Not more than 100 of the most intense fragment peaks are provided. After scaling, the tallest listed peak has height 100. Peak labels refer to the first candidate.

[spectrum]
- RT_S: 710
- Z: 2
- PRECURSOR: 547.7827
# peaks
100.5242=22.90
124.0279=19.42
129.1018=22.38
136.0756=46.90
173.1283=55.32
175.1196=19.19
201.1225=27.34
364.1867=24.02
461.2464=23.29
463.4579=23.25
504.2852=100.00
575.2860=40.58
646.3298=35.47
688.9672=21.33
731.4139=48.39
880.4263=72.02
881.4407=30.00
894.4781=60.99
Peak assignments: y8 (880.43), y5 (575.29), y6 (646.33), y4 (461.25), y1 (175.12)
Proposed peptides:
  LTSFANATNR: 99%
Modifications: none; Calculated mass: 1093.5516 Da; Precursor mass error: -0.7 ppm; Bonds covered: 5 of 9; Protein match: Chromosome segregation protein SMC (CPZ25_018105, A0A4P9CD47); Position in protein: 337-346; Species: Eubacterium maltosivorans; Measured neutral mass: 1093.551 Da; Residues the ladder does not order: L1-T2, S3-F4, A7-N9

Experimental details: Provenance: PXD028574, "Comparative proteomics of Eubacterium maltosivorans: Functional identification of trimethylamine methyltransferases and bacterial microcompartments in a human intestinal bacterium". Sample source (organism): Eubacterium maltosivorans. Sample conditions: material: cells; medium: basal medium with 2.5 g/L peptone and 2.5 g/L yeast extract; treatment: betaine; dose: 20 mM; time: late exponential phase. The protease here was trypsin. Acquisition details: instrument Orbitrap Exploris 480, fragmentation HCD.